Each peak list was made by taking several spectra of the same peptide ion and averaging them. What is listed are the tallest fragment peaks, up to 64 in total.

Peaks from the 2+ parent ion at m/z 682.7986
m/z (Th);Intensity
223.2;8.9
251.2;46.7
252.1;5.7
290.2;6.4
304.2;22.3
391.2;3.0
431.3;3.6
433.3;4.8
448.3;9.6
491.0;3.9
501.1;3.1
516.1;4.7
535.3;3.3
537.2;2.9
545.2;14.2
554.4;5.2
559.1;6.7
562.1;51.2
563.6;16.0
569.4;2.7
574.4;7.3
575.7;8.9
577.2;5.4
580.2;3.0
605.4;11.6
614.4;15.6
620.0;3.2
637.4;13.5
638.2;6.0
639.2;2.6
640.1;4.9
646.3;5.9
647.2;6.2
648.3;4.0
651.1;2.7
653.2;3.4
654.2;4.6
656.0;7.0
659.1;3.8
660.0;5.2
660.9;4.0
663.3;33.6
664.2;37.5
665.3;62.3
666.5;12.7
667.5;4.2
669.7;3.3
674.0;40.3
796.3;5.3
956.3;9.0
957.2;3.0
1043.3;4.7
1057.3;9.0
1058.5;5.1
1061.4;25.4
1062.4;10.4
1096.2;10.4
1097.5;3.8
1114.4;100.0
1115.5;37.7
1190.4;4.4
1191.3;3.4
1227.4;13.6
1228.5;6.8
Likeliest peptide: HLGTC(+57.02)DTFEER, 0.99
Mods: carbamidomethylation on C5
Matched intensity: 51%
Cleavages seen: 9 of 10
From protein: Probable T-complex protein 1 subunit eta (cct7, P87153)
Location: 346-356
Species: Schizosaccharomyces pombe
Stretches of unproven order: D6-T7
What each peak is: y9 1114.4, b2 251.2, parent-H2O(2+) 674.0, y9 13C 1115.5, b9 1061.4, y2 304.2, y10(2+) 614.4, y10 1227.4, y10-H2O(2+) 605.4, b9 13C 1062.4, y7 956.3, y8 1057.3, a2 223.2, y10 13C 1228.5, b3-H2O 290.2, y6 796.3, y8 13C 1058.5, y3 433.3, b9-H2O 1043.3, b10 1190.4, y9-NH3 1097.5, b10 13C 1191.3, b4-H2O 391.2, y4 580.2, y7 13C 957.2, b5 569.4

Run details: Source organism: Schizosaccharomyces pombe. Spectra were acquired by CID fragmentation. Fragment m/z values are accurate only to about 0.5.